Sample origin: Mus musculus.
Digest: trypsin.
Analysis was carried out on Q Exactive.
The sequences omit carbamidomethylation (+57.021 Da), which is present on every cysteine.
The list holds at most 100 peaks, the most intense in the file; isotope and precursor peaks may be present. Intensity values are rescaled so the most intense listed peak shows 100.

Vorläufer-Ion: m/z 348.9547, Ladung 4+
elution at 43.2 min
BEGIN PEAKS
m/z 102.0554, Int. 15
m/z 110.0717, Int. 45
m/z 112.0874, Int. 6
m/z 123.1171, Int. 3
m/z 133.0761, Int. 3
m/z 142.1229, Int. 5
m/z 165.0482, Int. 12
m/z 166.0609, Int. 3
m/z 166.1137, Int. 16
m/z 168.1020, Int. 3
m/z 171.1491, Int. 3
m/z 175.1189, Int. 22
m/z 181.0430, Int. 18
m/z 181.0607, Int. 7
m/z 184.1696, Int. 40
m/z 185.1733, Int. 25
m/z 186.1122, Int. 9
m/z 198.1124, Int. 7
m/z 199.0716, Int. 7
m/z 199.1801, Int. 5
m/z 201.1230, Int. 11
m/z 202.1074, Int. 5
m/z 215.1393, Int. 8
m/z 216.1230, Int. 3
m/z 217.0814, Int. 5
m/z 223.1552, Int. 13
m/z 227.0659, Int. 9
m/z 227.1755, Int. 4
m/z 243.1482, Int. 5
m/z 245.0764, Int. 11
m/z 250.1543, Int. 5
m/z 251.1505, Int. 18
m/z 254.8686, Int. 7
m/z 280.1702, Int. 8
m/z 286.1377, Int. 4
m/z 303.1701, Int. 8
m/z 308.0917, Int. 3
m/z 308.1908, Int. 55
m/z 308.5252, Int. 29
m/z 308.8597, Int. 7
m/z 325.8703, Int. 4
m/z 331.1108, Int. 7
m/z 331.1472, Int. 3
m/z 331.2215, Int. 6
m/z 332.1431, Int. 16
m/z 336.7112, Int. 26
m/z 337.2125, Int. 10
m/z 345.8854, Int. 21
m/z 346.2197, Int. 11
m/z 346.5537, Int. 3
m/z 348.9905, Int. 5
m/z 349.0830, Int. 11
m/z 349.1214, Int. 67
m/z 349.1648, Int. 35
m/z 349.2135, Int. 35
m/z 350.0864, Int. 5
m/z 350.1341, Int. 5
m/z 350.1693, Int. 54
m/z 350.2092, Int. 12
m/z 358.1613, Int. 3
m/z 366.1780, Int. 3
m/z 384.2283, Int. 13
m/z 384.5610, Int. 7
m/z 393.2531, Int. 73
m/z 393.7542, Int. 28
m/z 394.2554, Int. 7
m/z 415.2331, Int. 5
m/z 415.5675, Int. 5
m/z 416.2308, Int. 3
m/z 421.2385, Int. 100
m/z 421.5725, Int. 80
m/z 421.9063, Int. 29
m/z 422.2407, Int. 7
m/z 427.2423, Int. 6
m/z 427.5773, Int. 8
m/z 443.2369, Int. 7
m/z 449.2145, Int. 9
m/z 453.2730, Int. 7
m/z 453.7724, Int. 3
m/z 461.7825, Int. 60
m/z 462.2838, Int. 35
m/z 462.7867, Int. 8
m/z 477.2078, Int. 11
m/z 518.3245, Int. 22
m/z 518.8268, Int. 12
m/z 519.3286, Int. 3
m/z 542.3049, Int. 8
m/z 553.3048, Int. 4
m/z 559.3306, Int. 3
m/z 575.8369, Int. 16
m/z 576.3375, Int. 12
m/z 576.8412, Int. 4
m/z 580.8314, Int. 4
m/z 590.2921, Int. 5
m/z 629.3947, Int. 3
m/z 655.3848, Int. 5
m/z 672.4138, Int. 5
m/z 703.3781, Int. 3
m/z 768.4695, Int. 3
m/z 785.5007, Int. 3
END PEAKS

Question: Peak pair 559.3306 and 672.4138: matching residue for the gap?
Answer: The residue matching the gap of 113.0832 is leucine or isoleucine (L/I), residue mass 113.0841.

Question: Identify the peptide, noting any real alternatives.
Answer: {"IEDLHLLVERR": "secure"}

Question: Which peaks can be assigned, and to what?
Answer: [(393.2531, "y6^2"), (461.7825, "y7^2"), (308.1908, "y7^3"), (110.0717, "imm. H"), (462.2838, "y7^2 13C"), (308.5252, "y7^3 13C"), (393.7542, "y6^2 13C"), (336.7112, "y5^2"), (175.1189, "y1"), (518.3245, "y8^2"), (345.8854, "y8^3"), (251.1505, "LH internal"), (166.1137, "y2^2"), (575.8369, "y9^2"), (102.0554, "imm. E"), (384.2283, "y9^3"), (223.1552, "LH-CO internal"), (518.8268, "y8^2 13C"), (576.3375, "y9^2 13C"), (245.0764, "ED internal"), (346.2197, "y8^3 13C"), (337.2125, "y5^2 13C"), (227.0659, "ED-H2O internal"), (462.7867, "y7^2 13C2"), (427.5773, "y10^3 13C"), (215.1393, "a2"), (542.3049, "y4-NH3"), (280.1702, "y4^2"), (308.8597, "y7^3 13C2"), (384.5610, "y9^3 13C"), (453.2730, "y7-NH3^2"), (394.2554, "y6^2 13C2"), (443.2369, "y3-NH3"), (112.0874, "imm. R-NH3"), (427.2423, "y10^3"), (331.2215, "y2"), (217.0814, "ED-CO internal"), (590.2921, "b5-H2O"), (199.1801, "LL-CO internal"), (655.3848, "y5-NH3"), (672.4138, "y5"), (576.8412, "y9^2 13C2"), (227.1755, "LL internal"), (559.3306, "y4"), (358.1613, "b3"), (768.4695, "y6-NH3"), (346.5537, "y8^3 13C2"), (366.1780, "DLH internal"), (519.3286, "y8^2 13C2"), (453.7724, "y7-NH3^2 13C"), (703.3781, "b6-H2O"), (785.5007, "y6")]

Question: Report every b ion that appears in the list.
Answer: b3.